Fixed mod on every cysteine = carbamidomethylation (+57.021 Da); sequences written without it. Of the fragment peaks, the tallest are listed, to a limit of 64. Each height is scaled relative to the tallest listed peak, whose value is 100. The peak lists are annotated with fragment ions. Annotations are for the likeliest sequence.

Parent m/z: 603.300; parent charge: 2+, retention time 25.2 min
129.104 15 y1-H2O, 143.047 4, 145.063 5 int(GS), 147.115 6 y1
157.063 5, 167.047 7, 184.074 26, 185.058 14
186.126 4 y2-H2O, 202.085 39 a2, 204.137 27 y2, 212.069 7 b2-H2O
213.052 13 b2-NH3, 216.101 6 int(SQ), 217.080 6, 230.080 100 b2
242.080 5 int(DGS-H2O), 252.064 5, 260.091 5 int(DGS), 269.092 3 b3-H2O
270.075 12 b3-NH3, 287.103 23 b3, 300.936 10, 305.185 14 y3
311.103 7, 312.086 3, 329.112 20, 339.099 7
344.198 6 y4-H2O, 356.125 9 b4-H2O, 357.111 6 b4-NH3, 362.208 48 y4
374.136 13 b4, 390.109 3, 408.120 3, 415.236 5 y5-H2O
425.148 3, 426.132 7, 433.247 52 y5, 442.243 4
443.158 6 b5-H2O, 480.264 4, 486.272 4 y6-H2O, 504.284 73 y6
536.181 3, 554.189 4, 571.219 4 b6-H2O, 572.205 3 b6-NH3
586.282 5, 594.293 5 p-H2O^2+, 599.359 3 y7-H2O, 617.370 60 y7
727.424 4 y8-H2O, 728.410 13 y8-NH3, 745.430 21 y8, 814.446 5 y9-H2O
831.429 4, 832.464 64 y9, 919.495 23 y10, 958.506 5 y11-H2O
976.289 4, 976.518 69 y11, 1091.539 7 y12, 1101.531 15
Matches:
* NDGSSQLAAGTGK 99%
Molecular formula: C47H80N16O21
Calculated mass: 1204.5684 Da
Bond coverage: 12 of 12
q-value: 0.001
Taxon: Carnobacterium maltaromaticum
Termini: one end was not made by the enzyme

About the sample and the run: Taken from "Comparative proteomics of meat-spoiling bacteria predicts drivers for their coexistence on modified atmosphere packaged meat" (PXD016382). The sample: material: bacterial cells; medium: meat simulation medium; time: exponential growth phase. Proteins were digested with trypsin. Tandem mass spectra were obtained on Q Exactive HF-X by means of HCD fragmentation.